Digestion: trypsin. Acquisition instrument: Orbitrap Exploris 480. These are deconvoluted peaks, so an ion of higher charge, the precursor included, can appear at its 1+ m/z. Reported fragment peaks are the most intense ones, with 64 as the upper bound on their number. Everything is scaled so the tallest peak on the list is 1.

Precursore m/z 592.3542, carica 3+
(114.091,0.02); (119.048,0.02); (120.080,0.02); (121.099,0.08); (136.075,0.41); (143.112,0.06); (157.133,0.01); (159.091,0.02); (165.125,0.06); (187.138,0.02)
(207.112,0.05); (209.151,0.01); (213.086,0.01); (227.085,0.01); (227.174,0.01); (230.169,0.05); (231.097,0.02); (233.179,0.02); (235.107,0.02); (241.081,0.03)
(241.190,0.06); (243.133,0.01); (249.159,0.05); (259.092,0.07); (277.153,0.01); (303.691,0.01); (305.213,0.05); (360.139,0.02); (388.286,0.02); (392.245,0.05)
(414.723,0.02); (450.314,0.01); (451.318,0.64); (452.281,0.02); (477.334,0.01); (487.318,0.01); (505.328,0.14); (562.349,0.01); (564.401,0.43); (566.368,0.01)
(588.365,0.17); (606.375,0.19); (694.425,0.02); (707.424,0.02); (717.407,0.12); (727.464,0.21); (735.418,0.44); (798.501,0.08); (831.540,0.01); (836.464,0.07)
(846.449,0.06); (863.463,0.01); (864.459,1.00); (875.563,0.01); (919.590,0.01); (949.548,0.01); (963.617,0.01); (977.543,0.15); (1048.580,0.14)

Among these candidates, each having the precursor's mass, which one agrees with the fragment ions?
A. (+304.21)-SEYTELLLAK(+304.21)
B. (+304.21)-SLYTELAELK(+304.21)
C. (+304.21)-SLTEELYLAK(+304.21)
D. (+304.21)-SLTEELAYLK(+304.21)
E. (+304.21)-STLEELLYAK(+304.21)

D, sequence (+304.21)-SLTEELAYLK(+304.21).

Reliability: 0.99
Fragment ions: 451.32 = y1 +K(+304.21); 564.40 = y2 +L; 727.46 = y3 +Y; 798.50 = y4 +A; 392.25 = b1 +(+304.21)-S; 505.33 = b2 +L; 606.38 = b3 +T; 735.42 = b4 +E; 864.46 = b5 +E; 977.54 = b6 +L; 1048.58 = b7 +A; 487.32 = b2-18; 588.37 = b3-18; 717.41 = b4-18; 846.45 = b5-18; 477.33 = a2; 707.42 = a4; 836.46 = a5; 949.55 = a6; 207.11 = int AY-28; 213.09 = int TE-18; 231.10 = int TE; 235.11 = int AY; 241.08 = int EE-18; 243.13 = int EL; 249.16 = int YL-28; 259.09 = int EE; 277.15 = int YL; 360.14 = int TEE; 136.08 = Imm-Y; 305.21 = cleaved tag